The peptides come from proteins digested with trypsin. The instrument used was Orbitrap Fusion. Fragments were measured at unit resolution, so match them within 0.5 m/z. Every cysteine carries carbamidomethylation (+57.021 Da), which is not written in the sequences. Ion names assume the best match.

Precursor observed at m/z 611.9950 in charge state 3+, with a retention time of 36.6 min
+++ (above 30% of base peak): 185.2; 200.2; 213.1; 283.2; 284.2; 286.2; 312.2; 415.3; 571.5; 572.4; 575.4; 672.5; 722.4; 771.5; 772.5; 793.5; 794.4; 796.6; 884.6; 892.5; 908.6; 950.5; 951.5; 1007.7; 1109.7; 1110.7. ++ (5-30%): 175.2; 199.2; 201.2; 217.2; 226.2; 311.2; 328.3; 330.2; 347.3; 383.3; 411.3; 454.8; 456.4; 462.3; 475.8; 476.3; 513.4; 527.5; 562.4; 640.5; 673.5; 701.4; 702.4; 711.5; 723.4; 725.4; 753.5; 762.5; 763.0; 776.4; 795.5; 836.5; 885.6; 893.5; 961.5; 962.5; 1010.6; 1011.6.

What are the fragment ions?
175.2: y(1); 283.2: a(2); 286.2: y(4)++; 311.2: b(2); 456.4: y(3)-H2O; 475.8: b(8)++; 571.5: y(4); 572.4: y(4) isotope; 672.5: y(5); 673.5: y(5) isotope; 725.4: b(6); 753.5: y(6)-H2O or y(13)-H2O++; 762.5: y(13)++; 771.5: y(6); 772.5: y(6) isotope; 884.6: y(7); 885.6: y(7) isotope; 950.5: b(8); 951.5: b(8) isotope; 1109.7: y(9); 1110.7: y(9) isotope

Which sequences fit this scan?
- YFGNKDPQIVTPWLR (99%)

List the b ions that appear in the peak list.
b2, b6 and b8.

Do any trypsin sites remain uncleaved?
Cleavage was missed after K5, for a total of 1.

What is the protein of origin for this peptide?
ATP phosphoribosyltransferase (Nmar_1559, A9A5X7), residues 143 to 157.

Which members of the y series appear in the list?
y1, y4, y5, y6, y7, y9 and y13.